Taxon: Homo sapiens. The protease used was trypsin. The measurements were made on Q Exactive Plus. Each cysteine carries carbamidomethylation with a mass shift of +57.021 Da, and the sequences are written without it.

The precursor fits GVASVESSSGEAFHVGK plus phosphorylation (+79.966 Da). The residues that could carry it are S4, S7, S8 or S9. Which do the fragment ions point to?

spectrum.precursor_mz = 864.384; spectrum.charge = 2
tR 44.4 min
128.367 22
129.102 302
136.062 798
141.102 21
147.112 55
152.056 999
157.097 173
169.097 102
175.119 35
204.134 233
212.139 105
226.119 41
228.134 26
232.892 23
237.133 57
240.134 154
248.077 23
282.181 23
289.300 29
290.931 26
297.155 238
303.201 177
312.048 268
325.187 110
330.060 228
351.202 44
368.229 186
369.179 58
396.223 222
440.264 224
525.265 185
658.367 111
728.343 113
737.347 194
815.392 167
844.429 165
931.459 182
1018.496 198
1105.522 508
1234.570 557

S4 carries the modification: GVAS(ph)VESSSGEAFHVGK. Take y11 at 1105.522 and y12 at 1234.570: this evidence fits S4 and not S7. Looking at y10 at 1018.496, y11 at 1105.522 and y12 at 1234.570, the match is with S4, not with S8. A fit to y10 at 1018.496, y11 at 1105.522 and y12 at 1234.570 is obtained with S4 and not with S9.

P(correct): 99%
Peak labels:
mz,ion
129.102,a2
147.112,y1
157.097,b2
204.134,y2
228.134,b3
237.133,internal-HV
297.155,b4-H3PO4
303.201,y3
396.223,b5-H3PO4
440.264,y4
525.265,b6-H3PO4
658.367,y6
737.347,y15-H3PO4 2+
815.392,p-H3PO4 2+
844.429,y8
931.459,y9
1018.496,y10
1105.522,y11
1234.570,y12